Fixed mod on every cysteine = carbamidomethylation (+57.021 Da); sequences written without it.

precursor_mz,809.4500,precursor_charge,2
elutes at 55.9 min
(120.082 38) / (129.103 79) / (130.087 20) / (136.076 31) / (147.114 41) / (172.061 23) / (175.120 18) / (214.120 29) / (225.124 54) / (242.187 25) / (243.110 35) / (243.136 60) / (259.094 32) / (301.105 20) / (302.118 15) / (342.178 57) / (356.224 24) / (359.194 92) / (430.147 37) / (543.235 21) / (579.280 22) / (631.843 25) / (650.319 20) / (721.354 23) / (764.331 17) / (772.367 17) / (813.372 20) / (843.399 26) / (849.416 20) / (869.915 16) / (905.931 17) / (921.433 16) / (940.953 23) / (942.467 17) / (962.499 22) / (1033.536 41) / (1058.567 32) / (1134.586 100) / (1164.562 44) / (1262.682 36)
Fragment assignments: 129.103: y(1)-H2O; 130.087: y(1)-NH3; 136.076: imm(Y); 147.114: y(1); 225.124: b(2)-H2O; 242.187: int LK; 243.136: b(2); 359.194: y(3); 579.280: y(5); 631.843: y(12)++; 650.319: y(6); 721.354: y(7); 849.416: y(8); 962.499: y(9); 1033.536: y(10); 1134.586: y(11); 1262.682: y(12)
Peptide: ELLKTAIQAAGYPDK
P(correct): 99%
Modified residues: none | Molecular formula: C73H120N18O23 | Precursor mass error: +5.0 ppm | Protein match: Beta-enolase (ENO3, P13929) | Species: Homo sapiens | Neutral mass: 1616.885 Da

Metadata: This sample is of Homo sapiens origin. How were the ions fragmented? By HCD.